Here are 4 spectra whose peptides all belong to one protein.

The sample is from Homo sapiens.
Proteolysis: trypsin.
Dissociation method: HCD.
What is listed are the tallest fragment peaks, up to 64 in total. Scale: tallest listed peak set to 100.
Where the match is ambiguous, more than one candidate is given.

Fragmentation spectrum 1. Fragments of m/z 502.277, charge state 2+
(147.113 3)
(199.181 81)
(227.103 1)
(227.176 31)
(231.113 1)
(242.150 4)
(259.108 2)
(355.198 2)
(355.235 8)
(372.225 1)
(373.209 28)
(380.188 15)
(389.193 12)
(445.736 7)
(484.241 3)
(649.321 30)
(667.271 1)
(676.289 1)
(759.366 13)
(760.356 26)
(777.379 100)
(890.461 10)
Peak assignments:
147.113	y1 +K
373.209	y3 +PQ[Deamidated]
649.321	y5 +FE
777.379	y6 +Q
389.193	y6++
890.461	y7 +I
445.736	y7++
227.176	b2 +LI
355.235	b3 +Q
355.198	y3-H2O
484.241	y4-H2O
759.366	y6-H2O
760.356	y6-NH3
380.188	y6-H2O++
199.181	a2
227.103	internal EP
242.150	internal IQ
Proposed peptide: LIQFEPQ[Deamidated]K (almost certain)

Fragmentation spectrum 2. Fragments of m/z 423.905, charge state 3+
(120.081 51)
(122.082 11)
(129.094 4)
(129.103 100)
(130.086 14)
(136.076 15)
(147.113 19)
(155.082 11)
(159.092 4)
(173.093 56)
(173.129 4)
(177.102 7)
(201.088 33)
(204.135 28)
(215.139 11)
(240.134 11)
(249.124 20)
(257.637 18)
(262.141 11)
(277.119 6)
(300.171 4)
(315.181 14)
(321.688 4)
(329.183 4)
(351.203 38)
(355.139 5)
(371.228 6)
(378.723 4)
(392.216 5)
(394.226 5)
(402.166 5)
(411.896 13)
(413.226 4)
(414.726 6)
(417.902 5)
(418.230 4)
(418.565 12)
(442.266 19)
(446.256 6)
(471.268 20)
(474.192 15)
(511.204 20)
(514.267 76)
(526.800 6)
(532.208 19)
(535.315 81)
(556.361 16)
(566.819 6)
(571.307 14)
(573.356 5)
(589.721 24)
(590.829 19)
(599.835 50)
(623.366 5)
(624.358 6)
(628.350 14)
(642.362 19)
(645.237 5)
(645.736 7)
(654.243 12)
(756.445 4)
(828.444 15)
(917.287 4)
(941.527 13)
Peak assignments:
147.113	y1 +K
204.135	y2 +G
351.203	y3 +F
514.267	y4 +Y
257.637	y4++
642.362	y5 +K
321.688	y5++
828.444	y6 +W
414.726	y6++
941.527	y7 +I
471.268	y7++
535.315	y8++ +K
599.835	y9++ +E
201.088	b2 +AE
329.183	b3 +K
442.266	b4 +I
628.350	b5 +W
756.445	b6 +K
378.723	b6++
129.103	y1-H2O
130.086	y1-NH3
249.124	y4-NH3++
526.800	y8-NH3++
590.829	y9-H2O++
173.093	a2
417.902	precursor-H2O+++
418.230	precursor-NH3+++
300.171	internal IW
315.181	internal WK
371.228	internal EKI
556.361	internal KIWK
120.081	immonium F
136.076	immonium Y
159.092	immonium W
Proposed peptide: AEKIWKYFGK (almost certain)

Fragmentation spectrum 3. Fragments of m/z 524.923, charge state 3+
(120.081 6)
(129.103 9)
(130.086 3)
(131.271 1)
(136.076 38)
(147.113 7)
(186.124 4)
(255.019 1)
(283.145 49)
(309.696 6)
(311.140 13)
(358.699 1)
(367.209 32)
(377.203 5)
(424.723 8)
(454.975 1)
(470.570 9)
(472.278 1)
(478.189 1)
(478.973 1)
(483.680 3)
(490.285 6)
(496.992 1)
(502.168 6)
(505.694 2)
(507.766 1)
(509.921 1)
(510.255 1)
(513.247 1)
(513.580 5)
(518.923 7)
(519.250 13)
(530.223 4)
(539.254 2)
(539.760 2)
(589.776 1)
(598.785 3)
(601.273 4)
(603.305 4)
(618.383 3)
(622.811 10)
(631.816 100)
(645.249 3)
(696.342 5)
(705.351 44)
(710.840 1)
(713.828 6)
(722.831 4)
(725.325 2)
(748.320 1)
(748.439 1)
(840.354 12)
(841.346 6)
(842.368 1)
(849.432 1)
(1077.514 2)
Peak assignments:
147.113	y1 +K
377.203	y3 +TE
490.285	y4 +L
618.383	y5 +K
309.696	y5++
367.209	y6++ +D
424.723	y7++ +D
1077.514	y9 +ND
539.254	y9++
603.305	y10++ +K
631.816	y11++ +G
705.351	y12++ +F
470.570	y12+++
311.140	b2 +YF
725.325	b6
840.354	b7 +D
478.189	b8++ +D
598.785	b10++ +KL
713.828	b12++ +TE
129.103	y1-H2O
130.086	y1-NH3
472.278	y4-H2O
358.699	y6-NH3++
622.811	y11-H2O++
696.342	y12-H2O++
589.776	b10-H2O++
283.145	a2
518.923	precursor-H2O+++
519.250	precursor-NH3+++
186.124	internal GK
120.081	immonium F
136.076	immonium Y
539.760	y9++ iso1
Proposed peptide: YFGKNDDDKLTEK (almost certain)

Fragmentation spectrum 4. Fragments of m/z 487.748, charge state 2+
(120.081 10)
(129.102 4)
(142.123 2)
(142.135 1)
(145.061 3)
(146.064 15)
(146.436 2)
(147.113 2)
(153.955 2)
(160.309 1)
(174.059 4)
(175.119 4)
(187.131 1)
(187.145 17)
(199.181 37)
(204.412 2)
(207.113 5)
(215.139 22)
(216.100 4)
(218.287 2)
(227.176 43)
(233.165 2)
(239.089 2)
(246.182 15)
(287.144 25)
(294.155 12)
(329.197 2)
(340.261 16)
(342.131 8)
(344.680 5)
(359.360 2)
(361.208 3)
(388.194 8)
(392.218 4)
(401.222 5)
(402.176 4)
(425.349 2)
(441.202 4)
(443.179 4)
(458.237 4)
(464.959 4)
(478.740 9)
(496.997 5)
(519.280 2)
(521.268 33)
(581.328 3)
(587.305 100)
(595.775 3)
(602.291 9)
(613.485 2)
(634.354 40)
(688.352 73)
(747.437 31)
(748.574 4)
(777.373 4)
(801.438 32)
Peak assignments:
147.113	y1 +K
246.182	y2 +V
361.208	y3 +D
587.305	y5 +PE
294.155	y5++
688.352	y6 +T
344.680	y6++
801.438	y7 +I
401.222	y7++
174.059	b1 +[Acetyl]-M
287.144	b2 +I
388.194	b3 +T
129.102	y1-H2O
392.218	y7-H2O++
146.064	a1
478.740	precursor-H2O++
187.145	internal IT-CO
215.139	internal IT
342.131	internal PED
441.202	internal PEDV
443.179	internal TPED
Proposed peptide: [Acetyl]-MITPEDVK (almost certain)

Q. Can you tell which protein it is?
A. Recoverin (RCVRN, P35243).

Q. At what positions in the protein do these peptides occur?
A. MITPEDVK (132-139), AEKIWKYFGK (152-161), YFGKNDDDKLTEK (158-170), LIQFEPQK (185-192).

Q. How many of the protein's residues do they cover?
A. The peptides cover 35 of the 200 residues, i.e. 18%.